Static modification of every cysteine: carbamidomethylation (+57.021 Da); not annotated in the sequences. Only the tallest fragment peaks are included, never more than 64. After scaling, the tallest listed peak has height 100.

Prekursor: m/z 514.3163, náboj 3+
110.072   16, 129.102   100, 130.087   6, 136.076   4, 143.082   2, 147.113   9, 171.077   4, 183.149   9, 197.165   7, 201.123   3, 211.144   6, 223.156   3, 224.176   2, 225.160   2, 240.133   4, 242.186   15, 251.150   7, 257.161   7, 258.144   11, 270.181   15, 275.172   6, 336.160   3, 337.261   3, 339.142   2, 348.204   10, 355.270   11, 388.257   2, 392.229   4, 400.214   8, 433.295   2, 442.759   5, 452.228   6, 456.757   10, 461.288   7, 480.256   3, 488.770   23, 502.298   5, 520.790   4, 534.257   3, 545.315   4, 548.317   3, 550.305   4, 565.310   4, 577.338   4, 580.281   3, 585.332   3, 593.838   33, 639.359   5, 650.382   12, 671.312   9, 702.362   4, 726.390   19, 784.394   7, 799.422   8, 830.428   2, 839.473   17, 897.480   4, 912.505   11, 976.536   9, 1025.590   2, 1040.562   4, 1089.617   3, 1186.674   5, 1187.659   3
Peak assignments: 110.072 is H immonium; 129.102 is y1-H2O; 130.087 is y1-NH3; 147.113 is y1; 183.149 is internal-IP-CO; 201.123 is internal-LS; 211.144 is internal-IP; 223.156 is internal-LH-CO; 224.176 is b2-H2O; 225.160 is b2-NH3; 242.186 is b2; 251.150 is internal-LH; 257.161 is y2-H2O; 258.144 is y2-NH3; 275.172 is y2; 337.261 is b3-H2O; 339.142 is internal-SHN; 348.204 is internal-PLH; 355.270 is b3; 388.257 is y3; 452.228 is internal-LSHN; 461.288 is internal-IPLH; 480.256 is y8-NH3^2+; 488.770 is y8^2+; 502.298 is y4; 545.315 is y9^2+; 548.317 is internal-PLHLS; 585.332 is y10-NH3^2+; 593.838 is y10^2+; 639.359 is y5; 650.382 is y11^2+; 726.390 is y6; 839.473 is y7; 976.536 is y8; 1089.617 is y9; 1186.674 is y10
Proposed sequence: IKIPLHLSHNIQK
Probability correct: 0.99
Also possible: n/a
Formula: C71H121N21O17; Calculated mass: 1539.9249 Da; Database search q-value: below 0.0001; Protein: Cobalt-zinc-cadmium resistance protein (czcB, A0AAI8QG27); Residues: 223-235; Species: Helicobacter cinaedi; Order taken from the database: I1-K2

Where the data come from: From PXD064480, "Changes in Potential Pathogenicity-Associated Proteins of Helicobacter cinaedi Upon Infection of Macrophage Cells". This one is from Helicobacter cinaedi CCUG 18818 = ATCC BAA-847. Proteome of Helicobacter cinaedi strain BAA-847 was profiled under standard culture conditions and after 24 h infection of M1-type macrophages derived from donor blood, to find proteins linked to pathogenicity and foam cell formation. Recorded for this sample: strain: ATCC BAA-847. Peptides were produced with trypsin as the protease. The instrument in this experiment was Q Exactive HF.